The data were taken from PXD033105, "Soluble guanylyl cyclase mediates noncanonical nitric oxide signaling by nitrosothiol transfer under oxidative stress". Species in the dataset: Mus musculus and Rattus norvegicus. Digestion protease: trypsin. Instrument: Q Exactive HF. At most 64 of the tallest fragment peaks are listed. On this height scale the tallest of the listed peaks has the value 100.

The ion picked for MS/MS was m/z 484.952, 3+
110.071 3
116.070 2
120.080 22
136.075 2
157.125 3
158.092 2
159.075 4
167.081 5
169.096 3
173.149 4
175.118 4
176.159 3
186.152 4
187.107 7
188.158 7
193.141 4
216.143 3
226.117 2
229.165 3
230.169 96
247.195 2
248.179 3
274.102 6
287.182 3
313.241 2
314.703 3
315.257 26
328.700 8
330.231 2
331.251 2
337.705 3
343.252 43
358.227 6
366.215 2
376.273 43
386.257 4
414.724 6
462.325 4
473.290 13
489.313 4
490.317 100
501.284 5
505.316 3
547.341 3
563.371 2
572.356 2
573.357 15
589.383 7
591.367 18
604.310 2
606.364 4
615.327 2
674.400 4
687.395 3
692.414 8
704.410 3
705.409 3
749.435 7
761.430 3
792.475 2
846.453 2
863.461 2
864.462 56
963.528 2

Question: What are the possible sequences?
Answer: [TMT6plex]-IFTTGDVNK[TMT6plex] (prob. 99%)

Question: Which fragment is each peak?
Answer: imm F = 120.080, internal TG = 159.075, whole tag = 230.169, internal TGD = 274.102, a1 = 315.257, b1 = 343.252, y1 = 376.273, a2 = 462.325, y2-NH3 = 473.290, b2 = 490.317, a3 = 563.371, y3-NH3 = 572.356, b3-H2O = 573.357, y3 = 589.383, b3 = 591.367, b4-H2O = 674.400, b4 = 692.414, y4 = 704.410, b5 = 749.435, y5 = 761.430, b6-H2O = 846.453, b6 = 864.462, b7 = 963.528

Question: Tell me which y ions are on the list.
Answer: y1, y3, y4 and y5.